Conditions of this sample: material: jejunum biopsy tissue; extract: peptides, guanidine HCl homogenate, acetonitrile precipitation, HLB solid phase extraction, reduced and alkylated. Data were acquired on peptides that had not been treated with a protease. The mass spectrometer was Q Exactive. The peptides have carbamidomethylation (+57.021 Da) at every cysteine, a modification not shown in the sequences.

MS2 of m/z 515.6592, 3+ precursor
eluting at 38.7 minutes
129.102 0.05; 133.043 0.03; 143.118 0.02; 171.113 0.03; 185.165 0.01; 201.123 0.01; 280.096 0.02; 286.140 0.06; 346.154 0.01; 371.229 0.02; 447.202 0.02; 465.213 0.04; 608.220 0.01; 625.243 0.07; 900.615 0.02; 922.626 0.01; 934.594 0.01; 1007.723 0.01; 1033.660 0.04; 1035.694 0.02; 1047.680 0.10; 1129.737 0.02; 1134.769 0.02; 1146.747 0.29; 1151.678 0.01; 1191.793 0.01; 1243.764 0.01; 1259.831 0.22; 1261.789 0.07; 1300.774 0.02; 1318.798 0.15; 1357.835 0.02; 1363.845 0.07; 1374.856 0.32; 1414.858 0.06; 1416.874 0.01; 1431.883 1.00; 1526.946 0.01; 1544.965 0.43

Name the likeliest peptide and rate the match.
1) LGDIVFKRISKRI: 0.99

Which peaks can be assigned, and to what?
1431.883 → y12
1544.965 → precursor
1374.856 → y11
1146.747 → y9
1259.831 → y10
1047.680 → y8
286.140 → b3
1414.858 → y12-NH3
171.113 → b2
1357.835 → y11-NH3
143.118 → a2
900.615 → y7
201.123 → internal IS

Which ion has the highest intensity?
The peak at m/z 1431.883 is assigned to y12, which represents the last 12 residues (GDIVFKRISKRI), charge 1+.

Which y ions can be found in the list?
y7, y8, y9, y10, y11 and y12.

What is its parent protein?
Fatty acid-binding protein, liver (FABP1, P07148), residues 115 to 127.